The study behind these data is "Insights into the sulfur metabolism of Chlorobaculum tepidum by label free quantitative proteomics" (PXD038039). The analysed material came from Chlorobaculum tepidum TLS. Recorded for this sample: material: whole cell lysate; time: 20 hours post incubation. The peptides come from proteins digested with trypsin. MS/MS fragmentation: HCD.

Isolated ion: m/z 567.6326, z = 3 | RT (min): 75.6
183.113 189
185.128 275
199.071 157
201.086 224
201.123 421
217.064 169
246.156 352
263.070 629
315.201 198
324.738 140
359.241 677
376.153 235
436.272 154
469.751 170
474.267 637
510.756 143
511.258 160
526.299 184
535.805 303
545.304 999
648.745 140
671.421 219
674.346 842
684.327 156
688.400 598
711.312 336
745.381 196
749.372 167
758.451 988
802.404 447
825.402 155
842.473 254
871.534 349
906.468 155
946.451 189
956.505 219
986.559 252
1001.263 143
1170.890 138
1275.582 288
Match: IAIKAEEGSGAEADIAR (99%)
Error: +1.1 ppm
Share of listed intensity explained: 44%
Protein: Uncharacterized protein (CT1940, Q8KB51)
Order taken from the database: I1-A2, I3-K4, A5-E7, G8-S9, A16-R17
Peak annotations:
246.156 y_2
359.241 y_3
474.267 y_4
545.304 y_5
674.346 y_6
745.381 y_7
802.404 y_8
946.451 y_10
1275.582 y_13
185.128 b_2
956.505 b_10
469.751 b_10-18^2
201.086 internal AE
Apparently also in the isolation window: M[+15.9949]DLSSLRPAK (2+), giving b_2 263.070, y_3 315.201, b_3 376.153, y_6 671.421, y_7 758.451, y_8 871.534, y_9 986.559